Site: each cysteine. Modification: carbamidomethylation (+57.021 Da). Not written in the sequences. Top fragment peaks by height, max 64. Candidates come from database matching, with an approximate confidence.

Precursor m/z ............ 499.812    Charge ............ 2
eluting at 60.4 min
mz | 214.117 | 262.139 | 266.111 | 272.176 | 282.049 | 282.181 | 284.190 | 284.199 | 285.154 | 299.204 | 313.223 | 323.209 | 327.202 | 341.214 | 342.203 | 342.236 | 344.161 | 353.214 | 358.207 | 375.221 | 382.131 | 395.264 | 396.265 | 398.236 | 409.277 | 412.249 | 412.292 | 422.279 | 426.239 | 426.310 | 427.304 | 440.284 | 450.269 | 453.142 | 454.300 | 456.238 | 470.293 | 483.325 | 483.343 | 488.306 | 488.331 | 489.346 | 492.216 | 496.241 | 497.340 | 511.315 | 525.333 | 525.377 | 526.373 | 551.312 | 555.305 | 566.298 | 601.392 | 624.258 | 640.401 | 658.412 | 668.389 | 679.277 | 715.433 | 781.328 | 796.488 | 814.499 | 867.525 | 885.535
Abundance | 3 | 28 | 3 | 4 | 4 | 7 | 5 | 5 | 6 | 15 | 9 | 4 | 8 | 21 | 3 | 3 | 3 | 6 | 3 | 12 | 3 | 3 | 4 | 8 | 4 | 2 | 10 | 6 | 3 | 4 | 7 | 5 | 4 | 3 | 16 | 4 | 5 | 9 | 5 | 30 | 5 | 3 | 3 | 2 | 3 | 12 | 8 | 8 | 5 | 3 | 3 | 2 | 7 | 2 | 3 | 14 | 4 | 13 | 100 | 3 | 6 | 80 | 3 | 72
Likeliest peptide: LAVGGILIDK [almost certain]
Modified residues: none
Formula: C46H83N11O13
Calculated monoisotopic mass: 997.6172 Da
Bond coverage: 8 of 9
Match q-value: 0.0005
Protein match: Sex hormone-binding globulin (shbg, A0A8C9ZC22)
Location: 169-178
Order taken from the database: D9-K10
Peak annotations:
| m/z | ion |
|---|---|
| 262.139 | y2 |
| 375.221 | y3 |
| 488.306 | y4 |
| 601.392 | y5 |
| 658.412 | y6 |
| 715.433 | y7 |
| 814.499 | y8 |
| 885.535 | y9 |
| 284.199 | b3 |
| 341.214 | b4 |
| 398.236 | b5 |
| 511.315 | b6 |
| 470.293 | y4-H2O |
| 640.401 | y6-H2O |
| 796.488 | y8-H2O |
| 867.525 | y9-H2O |
| 323.209 | b4-H2O |
| 313.223 | a4 |
| 483.325 | a6 |
| 214.117 | internal VGG |
| 285.154 | internal AVGG |
| 327.202 | internal VGGI |
| 342.203 | internal LID |

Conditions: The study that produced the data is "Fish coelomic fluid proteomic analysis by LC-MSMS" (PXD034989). Enzyme used for proteolysis: trypsin. Data acquired on timsTOF Pro.